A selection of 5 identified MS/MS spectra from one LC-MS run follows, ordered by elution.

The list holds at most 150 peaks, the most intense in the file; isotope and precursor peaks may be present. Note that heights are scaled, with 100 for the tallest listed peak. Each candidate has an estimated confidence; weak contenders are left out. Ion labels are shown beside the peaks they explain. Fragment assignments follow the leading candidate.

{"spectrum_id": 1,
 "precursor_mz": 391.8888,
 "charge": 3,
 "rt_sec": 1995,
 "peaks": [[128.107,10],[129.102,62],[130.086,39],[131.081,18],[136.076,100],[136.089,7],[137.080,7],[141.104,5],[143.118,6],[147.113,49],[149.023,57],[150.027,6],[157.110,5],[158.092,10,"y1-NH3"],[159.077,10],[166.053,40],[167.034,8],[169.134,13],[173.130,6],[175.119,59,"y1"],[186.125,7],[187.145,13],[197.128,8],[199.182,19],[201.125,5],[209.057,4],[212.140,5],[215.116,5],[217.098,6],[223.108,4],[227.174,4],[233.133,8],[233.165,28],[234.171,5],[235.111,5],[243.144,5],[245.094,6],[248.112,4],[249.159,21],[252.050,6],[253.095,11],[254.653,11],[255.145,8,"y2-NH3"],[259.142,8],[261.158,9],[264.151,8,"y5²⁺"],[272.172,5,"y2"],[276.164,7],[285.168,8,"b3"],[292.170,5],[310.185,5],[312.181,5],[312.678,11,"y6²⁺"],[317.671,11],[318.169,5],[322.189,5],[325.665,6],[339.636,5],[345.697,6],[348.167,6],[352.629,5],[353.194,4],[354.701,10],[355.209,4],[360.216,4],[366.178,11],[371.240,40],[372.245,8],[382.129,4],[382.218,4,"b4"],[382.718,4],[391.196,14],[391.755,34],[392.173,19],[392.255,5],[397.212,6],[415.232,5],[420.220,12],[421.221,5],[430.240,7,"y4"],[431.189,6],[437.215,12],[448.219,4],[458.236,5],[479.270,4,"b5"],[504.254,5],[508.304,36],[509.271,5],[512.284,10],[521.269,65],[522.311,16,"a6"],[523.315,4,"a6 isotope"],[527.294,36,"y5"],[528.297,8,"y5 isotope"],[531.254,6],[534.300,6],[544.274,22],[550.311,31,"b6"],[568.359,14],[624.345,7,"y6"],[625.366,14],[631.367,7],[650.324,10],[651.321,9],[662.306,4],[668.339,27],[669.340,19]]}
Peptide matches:
1. AGRPPAPPSAPR: almost certain
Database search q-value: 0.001
Measured neutral mass: 1172.645 Da
Stretches of unproven order: A1-R3, S9-A10

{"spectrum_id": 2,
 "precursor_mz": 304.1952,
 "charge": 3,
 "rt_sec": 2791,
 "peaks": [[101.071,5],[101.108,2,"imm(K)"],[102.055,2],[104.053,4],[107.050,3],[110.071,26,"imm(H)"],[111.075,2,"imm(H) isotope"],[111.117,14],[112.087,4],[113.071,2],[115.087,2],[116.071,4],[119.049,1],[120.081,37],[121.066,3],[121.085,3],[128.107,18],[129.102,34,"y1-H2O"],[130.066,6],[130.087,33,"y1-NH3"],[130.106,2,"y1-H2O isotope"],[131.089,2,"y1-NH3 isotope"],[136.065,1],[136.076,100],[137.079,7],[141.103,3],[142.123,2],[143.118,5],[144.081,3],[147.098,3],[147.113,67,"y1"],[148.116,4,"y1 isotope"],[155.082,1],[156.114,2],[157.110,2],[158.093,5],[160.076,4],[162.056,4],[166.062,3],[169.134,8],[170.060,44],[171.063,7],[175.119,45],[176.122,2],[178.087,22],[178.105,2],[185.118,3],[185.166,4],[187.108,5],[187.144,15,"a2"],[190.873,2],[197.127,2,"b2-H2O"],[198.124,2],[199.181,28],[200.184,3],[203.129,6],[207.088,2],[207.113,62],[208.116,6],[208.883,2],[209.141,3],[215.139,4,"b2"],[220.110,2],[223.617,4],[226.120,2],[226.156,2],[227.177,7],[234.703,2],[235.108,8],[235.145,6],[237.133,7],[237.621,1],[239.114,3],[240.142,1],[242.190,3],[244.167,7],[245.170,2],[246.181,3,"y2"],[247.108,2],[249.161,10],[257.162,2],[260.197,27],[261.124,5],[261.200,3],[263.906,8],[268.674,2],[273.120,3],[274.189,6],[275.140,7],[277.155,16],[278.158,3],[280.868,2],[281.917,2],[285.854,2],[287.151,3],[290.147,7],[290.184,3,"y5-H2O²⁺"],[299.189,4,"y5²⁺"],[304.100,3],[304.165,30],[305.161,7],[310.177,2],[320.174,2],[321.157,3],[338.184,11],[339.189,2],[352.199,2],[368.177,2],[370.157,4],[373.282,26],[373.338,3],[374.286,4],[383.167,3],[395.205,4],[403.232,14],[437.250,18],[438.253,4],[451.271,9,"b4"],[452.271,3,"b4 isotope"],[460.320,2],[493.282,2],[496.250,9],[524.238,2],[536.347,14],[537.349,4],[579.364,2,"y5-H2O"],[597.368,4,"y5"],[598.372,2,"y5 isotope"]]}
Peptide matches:
1. TLVHTLVK: highly likely
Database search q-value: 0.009
Species: Bombyx mori
Measured neutral mass: 909.564 Da
Stretches of unproven order: T1-L2, T5-L6

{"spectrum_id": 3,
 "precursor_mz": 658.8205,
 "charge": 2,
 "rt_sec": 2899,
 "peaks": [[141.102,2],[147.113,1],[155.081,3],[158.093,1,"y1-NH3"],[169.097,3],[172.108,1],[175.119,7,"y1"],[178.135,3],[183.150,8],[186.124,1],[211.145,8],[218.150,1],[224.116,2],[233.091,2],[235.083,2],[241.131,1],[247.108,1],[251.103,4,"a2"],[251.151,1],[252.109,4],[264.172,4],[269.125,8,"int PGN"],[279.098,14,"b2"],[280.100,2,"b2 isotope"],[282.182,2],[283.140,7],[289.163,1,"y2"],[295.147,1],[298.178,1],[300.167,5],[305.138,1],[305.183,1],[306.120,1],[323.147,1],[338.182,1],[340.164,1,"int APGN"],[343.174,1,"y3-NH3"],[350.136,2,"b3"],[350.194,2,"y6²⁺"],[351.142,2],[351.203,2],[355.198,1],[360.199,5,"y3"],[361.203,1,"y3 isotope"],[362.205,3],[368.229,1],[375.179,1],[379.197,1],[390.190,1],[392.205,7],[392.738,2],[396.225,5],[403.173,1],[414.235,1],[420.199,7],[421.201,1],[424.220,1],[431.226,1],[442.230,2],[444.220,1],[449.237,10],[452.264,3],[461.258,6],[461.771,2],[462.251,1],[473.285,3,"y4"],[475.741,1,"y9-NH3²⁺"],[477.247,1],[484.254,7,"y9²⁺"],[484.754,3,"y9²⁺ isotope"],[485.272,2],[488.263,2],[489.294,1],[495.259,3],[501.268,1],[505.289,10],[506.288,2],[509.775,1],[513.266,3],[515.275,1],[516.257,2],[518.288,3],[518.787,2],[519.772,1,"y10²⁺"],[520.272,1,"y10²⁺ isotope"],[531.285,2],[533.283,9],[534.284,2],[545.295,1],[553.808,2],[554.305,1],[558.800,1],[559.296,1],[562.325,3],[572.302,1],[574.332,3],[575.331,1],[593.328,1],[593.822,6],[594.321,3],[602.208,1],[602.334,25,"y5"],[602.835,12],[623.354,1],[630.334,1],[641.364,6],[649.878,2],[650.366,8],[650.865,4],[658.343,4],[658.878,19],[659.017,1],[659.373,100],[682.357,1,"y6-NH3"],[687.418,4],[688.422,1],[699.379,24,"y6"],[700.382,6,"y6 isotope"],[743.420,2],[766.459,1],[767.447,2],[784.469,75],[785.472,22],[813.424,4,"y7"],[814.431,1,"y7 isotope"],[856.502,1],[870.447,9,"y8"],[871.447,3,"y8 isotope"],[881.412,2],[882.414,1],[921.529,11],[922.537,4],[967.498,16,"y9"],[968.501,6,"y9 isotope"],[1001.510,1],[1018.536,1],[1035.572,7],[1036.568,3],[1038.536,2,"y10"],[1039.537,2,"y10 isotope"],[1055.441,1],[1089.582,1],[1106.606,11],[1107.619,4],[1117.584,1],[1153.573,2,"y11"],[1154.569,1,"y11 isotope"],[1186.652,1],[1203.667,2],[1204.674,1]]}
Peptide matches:
1. YDAPGNPELANR: highly likely
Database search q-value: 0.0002
Measured neutral mass: 1315.626 Da
Stretches of unproven order: none
Likely also present: LPANHPLLTGQR, 2+, precursor 658.88. Ions: 211.145 [b2], 282.182 [b3], 396.225 [b4], 533.283 [b5], 574.332 [y5], 630.334 [b6], 687.418 [y6], 743.420 [b7], 784.469 [y7], 856.502 [b8], 921.529 [y8], 1035.572 [y9], 1106.606 [y10], 1203.667 [y11]

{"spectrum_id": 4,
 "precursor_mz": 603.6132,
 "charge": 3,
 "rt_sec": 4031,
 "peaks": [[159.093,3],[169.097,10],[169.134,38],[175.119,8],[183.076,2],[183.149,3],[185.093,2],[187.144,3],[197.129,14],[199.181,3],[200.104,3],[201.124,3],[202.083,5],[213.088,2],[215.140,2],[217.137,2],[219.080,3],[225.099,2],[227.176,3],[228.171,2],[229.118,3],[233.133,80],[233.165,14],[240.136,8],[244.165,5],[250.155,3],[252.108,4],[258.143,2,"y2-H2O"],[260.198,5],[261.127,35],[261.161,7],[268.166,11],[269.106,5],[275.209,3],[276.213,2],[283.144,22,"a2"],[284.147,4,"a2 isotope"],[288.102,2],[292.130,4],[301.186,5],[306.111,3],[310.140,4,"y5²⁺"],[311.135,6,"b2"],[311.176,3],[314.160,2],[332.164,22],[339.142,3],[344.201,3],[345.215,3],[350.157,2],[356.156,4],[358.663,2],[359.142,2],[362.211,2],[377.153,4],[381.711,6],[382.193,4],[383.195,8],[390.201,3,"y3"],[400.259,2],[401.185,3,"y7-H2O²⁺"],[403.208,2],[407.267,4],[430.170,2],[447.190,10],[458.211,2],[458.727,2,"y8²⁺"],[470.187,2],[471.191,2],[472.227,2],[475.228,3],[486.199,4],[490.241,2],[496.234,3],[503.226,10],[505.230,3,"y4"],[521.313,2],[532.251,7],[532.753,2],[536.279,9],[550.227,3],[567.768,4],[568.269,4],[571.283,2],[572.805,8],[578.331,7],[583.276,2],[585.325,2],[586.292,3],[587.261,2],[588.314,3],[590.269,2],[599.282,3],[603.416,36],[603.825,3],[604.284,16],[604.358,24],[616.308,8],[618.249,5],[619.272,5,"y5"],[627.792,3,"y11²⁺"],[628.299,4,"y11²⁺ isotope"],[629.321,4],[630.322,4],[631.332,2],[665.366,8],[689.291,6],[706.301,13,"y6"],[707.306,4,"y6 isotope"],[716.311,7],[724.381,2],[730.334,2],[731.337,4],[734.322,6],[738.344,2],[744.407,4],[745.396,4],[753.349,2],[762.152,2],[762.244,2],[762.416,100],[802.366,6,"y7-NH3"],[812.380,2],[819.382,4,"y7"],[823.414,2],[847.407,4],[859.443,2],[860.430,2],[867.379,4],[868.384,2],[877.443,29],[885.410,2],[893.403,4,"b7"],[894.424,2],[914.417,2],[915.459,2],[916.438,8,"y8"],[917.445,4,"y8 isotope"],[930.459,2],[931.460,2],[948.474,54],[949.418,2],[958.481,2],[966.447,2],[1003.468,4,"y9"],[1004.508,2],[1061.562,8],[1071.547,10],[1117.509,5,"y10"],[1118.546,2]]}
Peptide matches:
1. YFIMHNSPLSNDNEK: highly likely
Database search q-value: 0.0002
Species: Bombyx mori
Measured neutral mass: 1807.818 Da
Stretches of unproven order: Y1-F2, I3-M4, N13-K15

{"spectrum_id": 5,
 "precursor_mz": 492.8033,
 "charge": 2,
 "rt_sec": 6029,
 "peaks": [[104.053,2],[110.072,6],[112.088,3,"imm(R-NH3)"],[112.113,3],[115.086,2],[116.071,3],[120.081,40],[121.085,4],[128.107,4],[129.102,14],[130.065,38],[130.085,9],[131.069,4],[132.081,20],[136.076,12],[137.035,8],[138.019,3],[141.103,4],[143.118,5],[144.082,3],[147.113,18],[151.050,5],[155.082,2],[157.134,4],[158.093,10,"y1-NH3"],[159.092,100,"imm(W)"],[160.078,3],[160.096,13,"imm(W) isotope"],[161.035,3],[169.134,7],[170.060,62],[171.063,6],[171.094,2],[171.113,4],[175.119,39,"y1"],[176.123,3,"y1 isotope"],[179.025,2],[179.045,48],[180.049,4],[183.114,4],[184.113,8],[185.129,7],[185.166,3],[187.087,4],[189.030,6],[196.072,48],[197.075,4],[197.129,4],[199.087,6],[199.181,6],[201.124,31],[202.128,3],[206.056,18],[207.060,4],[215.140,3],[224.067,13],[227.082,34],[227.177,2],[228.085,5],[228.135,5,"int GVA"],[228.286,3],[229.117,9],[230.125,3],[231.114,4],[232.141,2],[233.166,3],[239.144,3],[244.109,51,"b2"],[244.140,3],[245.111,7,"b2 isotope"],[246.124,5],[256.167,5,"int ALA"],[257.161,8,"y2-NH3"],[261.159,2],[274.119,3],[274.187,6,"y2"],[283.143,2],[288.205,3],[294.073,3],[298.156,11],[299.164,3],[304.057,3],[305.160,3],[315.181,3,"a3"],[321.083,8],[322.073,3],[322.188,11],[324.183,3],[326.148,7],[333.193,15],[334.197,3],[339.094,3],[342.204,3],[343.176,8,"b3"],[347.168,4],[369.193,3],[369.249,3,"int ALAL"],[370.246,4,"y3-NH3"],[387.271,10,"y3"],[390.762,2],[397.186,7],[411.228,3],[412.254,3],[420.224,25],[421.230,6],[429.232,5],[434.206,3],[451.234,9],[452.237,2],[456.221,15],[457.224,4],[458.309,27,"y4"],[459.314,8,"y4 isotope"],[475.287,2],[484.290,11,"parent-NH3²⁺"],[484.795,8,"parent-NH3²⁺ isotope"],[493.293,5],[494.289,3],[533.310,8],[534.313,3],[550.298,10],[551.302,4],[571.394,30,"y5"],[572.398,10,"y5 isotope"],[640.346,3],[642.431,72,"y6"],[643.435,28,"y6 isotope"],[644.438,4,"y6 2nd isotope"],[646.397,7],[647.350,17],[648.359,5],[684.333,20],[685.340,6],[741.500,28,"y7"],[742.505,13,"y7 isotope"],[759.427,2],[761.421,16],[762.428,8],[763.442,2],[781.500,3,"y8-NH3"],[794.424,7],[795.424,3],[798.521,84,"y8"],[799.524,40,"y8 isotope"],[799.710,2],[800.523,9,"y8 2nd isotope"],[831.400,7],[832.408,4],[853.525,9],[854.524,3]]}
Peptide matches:
1. WGVALALVR: almost certain
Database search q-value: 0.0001
Measured neutral mass: 983.592 Da
Stretches of unproven order: none

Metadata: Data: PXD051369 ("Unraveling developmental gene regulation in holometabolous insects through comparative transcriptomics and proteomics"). The sample comes from Bombyx mori. Sample conditions: material: whole animal; time: egg, freshly laid (white); stage: egg. Digestion protease: trypsin. These are HCD spectra acquired on Orbitrap Exploris 480.